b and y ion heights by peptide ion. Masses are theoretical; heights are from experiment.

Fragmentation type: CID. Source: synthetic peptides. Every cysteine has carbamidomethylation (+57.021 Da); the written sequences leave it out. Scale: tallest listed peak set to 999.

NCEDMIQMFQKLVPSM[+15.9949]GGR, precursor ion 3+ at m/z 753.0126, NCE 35
218.602	1	y4^2+
232.140	3	y2
262.118	7	y5^2+
275.081	8	b2
289.162	9	y3
310.645	38	y6^2+
360.179	9	y7^2+
404.123	28	b3
436.197	8	y4
480.768	8	y9^2+
519.150	12	b4
523.229	15	y5
544.798	14	y10^2+
620.282	999	y6
650.191	38	b5
713.302	147	b11^2+
719.350	125	y7
747.881	1	y13^2+
763.275	68	b6
769.844	371	b12^2+
804.423	25	y14^2+
819.378	840	b13^2+
832.435	21	y8
867.904	73	b14^2+
869.944	19	y15^2+
891.333	38	b7
911.420	11	b15^2+
927.457	44	y16^2+
960.530	19	y9
984.938	12	b16^2+
991.978	76	y17^2+
1013.449	11	b17^2+
1022.374	50	b8
1041.959	15	b18^2+
1071.994	7	y18^2+
1088.588	7	y10
1169.442	15	b9
1235.656	7	y11
1297.501	35	b10
1366.697	1	y12
1425.596	3	b11
1494.756	1	y13
1538.680	4	b12
1637.748	11	b13

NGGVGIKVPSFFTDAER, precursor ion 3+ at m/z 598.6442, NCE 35
172.072	14	b2
175.119	1	y1
229.093	121	b3
296.140	8	y5^2+
304.162	5	y2
313.685	2	b7^2+
328.162	171	b4
363.219	4	b8^2+
369.674	37	y6^2+
375.199	16	y3
385.183	5	b5
411.745	3	b9^2+
443.209	15	y7^2+
455.261	9	b10^2+
490.226	51	y4
498.267	24	b6
528.795	54	b11^2+
535.251	125	y9^2+
584.785	19	y10^2+
591.273	82	y5
602.330	1	b12^2+
626.362	8	b7
648.833	75	y11^2+
652.854	30	b13^2+
705.375	36	y12^2+
710.367	14	b14^2+
725.430	166	b8
733.886	999	y13^2+
738.342	61	y6
745.886	7	b15^2+
783.420	93	y14^2+
811.930	49	y15^2+
822.483	1	b9
840.441	9	y16^2+
885.410	9	y7
909.515	13	b10
972.442	3	y8
1056.584	16	b11
1069.495	16	y9
1168.563	1	y10
1203.652	2	b12

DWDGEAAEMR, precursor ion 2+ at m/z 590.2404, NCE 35
175.119	17	y1
289.142	5	y5^2+
302.114	320	b2
306.159	150	y2
353.663	1	y6^2+
382.174	3	y7^2+
417.140	232	b3
435.202	271	y3
439.687	8	y8^2+
474.162	56	b4
506.239	329	y4
532.727	40	y9^2+
577.276	505	y5
603.205	181	b5
674.242	202	b6
706.319	105	y6
745.279	230	b7
763.340	483	y7
874.321	123	b8
878.367	999	y8
1005.362	63	b9
1064.447	1	y9

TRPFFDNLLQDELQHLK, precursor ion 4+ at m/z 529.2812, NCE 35
199.132	10	y3^2+
213.471	7	y5^3+
251.642	10	b4^2+
256.485	1	y6^3+
258.156	58	b2
260.197	6	y2
263.161	13	y4^2+
319.703	8	y5^2+
325.176	167	b5^2+
337.514	11	y8^3+
355.209	7	b3
375.208	52	y9^3+
382.690	116	b6^2+
384.224	23	y6^2+
397.256	12	y3
412.903	38	y10^3+
439.711	178	b7^2+
441.738	38	y7^2+
450.917	84	y11^3+
489.260	138	y12^3+
496.253	543	b8^2+
502.277	155	b4
505.767	275	y8^2+
525.314	1	y4
538.282	44	y13^3+
552.795	96	b9^2+
562.309	999	y9^2+
587.305	7	y14^3+
616.825	11	b10^2+
618.851	297	y10^2+
618.976	297	b15^3+
638.398	11	y5
649.346	75	b5
656.671	4	b16^3+
671.690	15	y16^3+
674.338	9	b11^2+
675.872	324	y11^2+
733.386	366	y12^2+
738.859	11	b12^2+
764.373	44	b6
767.441	5	y6
795.402	2	b13^2+
806.920	19	y13^2+
859.431	10	b14^2+
878.416	53	b7
880.454	4	y14^2+
882.468	12	y7
927.960	3	b15^2+
928.981	4	y15^2+
984.502	1	b16^2+
991.500	12	b8
1010.527	2	y8
1104.584	1	b9
1123.611	1	y9

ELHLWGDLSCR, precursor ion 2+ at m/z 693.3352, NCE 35
243.134	6	b2
325.650	3	y5^2+
335.150	31	y2
340.182	1	b5^2+
354.161	5	y6^2+
380.193	256	b3
422.182	76	y3
426.206	5	b7^2+
447.200	69	y7^2+
493.277	257	b4
503.742	11	y8^2+
526.264	3	b9^2+
535.266	294	y4
572.272	818	y9^2+
606.279	12	b10^2+
628.814	165	y10^2+
650.293	116	y5
679.356	234	b5
707.314	611	y6
736.378	50	b6
851.405	106	b7
893.393	999	y7
964.489	47	b8
1006.477	389	y8
1051.521	19	b9
1143.536	33	y9
1211.551	13	b10
1256.620	9	y10

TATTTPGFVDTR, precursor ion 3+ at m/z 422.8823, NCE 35
173.092	110	b2
175.119	91	y1
196.100	1	y3^2+
245.635	212	y4^2+
274.140	61	b3
276.167	88	y2
319.169	206	y5^2+
375.187	522	b4
391.194	999	y3
396.206	745	y7^2+
446.730	29	y8^2+
476.235	172	b5
490.262	754	y4
547.777	347	y10^2+
573.288	10	b6
583.296	31	y11^2+
630.309	351	b7
637.330	59	y5
694.352	48	y6
777.378	318	b8
791.405	24	y7
876.446	2	b9
892.452	6	y8

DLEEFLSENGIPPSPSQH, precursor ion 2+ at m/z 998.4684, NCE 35
284.135	1	y2
358.161	4	b3
371.167	2	y3
460.235	3	y9^2+
468.220	25	y4
487.203	7	b4
517.257	4	y10^2+
555.252	11	y5
625.294	10	y12^2+
634.272	8	b5
652.305	22	y6
747.356	25	b6
749.358	999	y7
755.370	16	y14^2+
834.388	28	b7
862.442	18	y8
884.413	34	y16^2+
919.463	47	y9
940.955	72	y17^2+
963.431	71	b8
1033.506	9	y10
1077.474	13	b9
1134.495	46	b10
1162.549	8	y11
1247.579	550	b11
1249.581	31	y12
1362.665	8	y13
1509.733	7	y14
1528.717	18	b14
1625.769	1	b15
1638.776	1	y15
1712.801	3	b16
1840.860	6	b17

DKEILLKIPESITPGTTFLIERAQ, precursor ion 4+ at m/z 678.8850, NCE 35
218.114	24	y2
244.129	4	b2
252.132	1	y4^2+
300.174	5	b5^2+
308.674	64	y5^2+
318.539	1	b8^3+
365.216	70	y6^2+
373.172	5	b3
374.215	144	y3
420.763	1	b7^2+
438.751	38	y7^2+
460.610	3	b12^3+
477.305	24	b8^2+
486.256	24	b4
489.274	17	y8^2+
494.292	5	b13^3+
503.257	645	y4
539.798	5	y9^2+
545.650	3	b15^3+
568.309	4	y10^2+
579.333	15	b16^3+
590.353	14	b10^2+
599.340	32	b5
616.341	842	y5
633.869	18	b11^2+
662.038	141	b18^3+
667.359	23	y12^2+
690.411	64	b12^2+
705.400	4	y19^3+
712.424	39	b6
723.901	3	y13^2+
729.425	318	y6
740.935	186	b13^2+
743.095	8	y20^3+
767.417	6	y14^2+
780.442	162	b21^3+
780.789	162	y21^3+
789.461	14	b14^2+
817.972	34	b15^2+
831.938	13	y15^2+
840.519	14	b7
866.502	7	y23^3+
868.496	130	b16^2+
876.494	58	y7
880.465	11	y16^2+
919.019	490	b17^2+
937.007	10	y17^2+
953.603	21	b8
977.541	6	y8
992.554	999	b18^2+
1049.096	599	b19^2+
1050.656	87	b9
1057.596	1	y19^2+
1078.589	1	y9
1105.638	14	b20^2+
1114.138	5	y20^2+
1135.611	1	y10
1170.681	3	y21^2+
1179.698	1	b10
1232.663	2	y11
1266.730	1	b11
1283.728	1	b23^2+
1333.711	1	y12
1379.814	3	b12
1446.795	1	y13
1480.862	4	b13
1533.827	1	y14

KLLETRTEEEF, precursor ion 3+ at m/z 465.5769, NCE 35
166.086	138	y1
178.139	1	b3^2+
242.186	4	b2
242.660	4	b4^2+
293.184	1	b5^2+
295.129	24	y2
355.270	8	b3
371.235	20	b6^2+
421.758	11	b7^2+
424.171	12	y3
456.209	70	y7^2+
484.313	6	b4
486.280	52	b8^2+
520.730	6	y8^2+
550.801	156	b9^2+
553.214	15	y4
577.272	25	y9^2+
585.361	4	b5
615.322	999	b10^2+
633.814	31	y10^2+
654.262	6	y5
741.462	2	b6
810.363	1	y6
842.509	1	b7
911.411	1	y7
971.552	1	b8
1040.453	1	y8
1100.595	1	b9

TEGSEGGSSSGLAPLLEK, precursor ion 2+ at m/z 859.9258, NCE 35
276.155	36	y2
288.119	14	b3
375.151	14	b4
389.239	89	y3
464.279	1	y9^2+
502.324	20	y4
504.194	37	b5
551.311	5	y11^2+
561.215	14	b6
579.822	5	y12^2+
599.376	999	y5
608.333	12	y13^2+
618.237	15	b7
670.413	498	y6
672.854	21	y14^2+
705.269	32	b8
716.370	37	y15^2+
744.881	244	y16^2+
783.497	86	y7
792.301	32	b9
809.402	29	y17^2+
840.519	287	y8
879.333	24	b10
927.551	230	y9
936.354	11	b11
1014.583	295	y10
1049.438	125	b12
1101.615	157	y11
1120.475	278	b13
1158.636	151	y12
1215.658	395	y13
1217.528	38	b14
1330.612	75	b15
1344.701	74	y14
1431.733	20	y15
1443.696	71	b16
1488.754	40	y16
1572.739	47	b17